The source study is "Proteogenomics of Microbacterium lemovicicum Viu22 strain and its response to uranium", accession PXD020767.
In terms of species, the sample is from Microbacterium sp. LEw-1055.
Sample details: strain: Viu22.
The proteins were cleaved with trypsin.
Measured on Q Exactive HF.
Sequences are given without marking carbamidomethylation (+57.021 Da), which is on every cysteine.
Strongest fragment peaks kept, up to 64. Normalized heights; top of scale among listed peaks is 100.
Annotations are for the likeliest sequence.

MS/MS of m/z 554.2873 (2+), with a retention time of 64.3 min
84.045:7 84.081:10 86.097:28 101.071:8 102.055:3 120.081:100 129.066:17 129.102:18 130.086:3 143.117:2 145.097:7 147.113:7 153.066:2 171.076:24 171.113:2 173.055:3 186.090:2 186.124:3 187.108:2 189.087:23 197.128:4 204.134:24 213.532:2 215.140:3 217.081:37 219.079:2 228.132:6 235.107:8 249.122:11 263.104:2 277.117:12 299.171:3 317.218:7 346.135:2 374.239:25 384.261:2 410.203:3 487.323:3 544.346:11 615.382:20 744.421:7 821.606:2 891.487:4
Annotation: immonium F = 120.08, b2 = 217.08, immonium L/I = 86.10, y4 = 374.24, y2 = 204.13, a2 = 189.09, y7 = 615.38, y1-H2O = 129.10, internal AG = 129.07, internal FE = 277.12, internal FE-CO = 249.12, y6 = 544.35, immonium K-NH3 = 84.08, internal DF-CO = 235.11, internal AG-CO = 101.07, immonium E-H2O = 84.05, y1 = 147.11, y8 = 744.42, y3 = 317.22, internal GIG = 228.13, y9 = 891.49, y2-H2O = 186.12, y1-NH3 = 130.09, internal AGIG = 299.17, immonium E = 102.06, y5 = 487.32, internal GI-CO = 143.12, y2-NH3 = 187.11, internal DF = 263.10, internal GI = 171.11, b3-H2O = 346.14
Sequence: TDFEAGIGLGK - 0.99
Calculated monoisotopic mass: 1106.5608 Da
Error: -0.7 ppm
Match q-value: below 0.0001
Precursor neutral mass: 1106.560 Da
Order taken from the database: T1-D2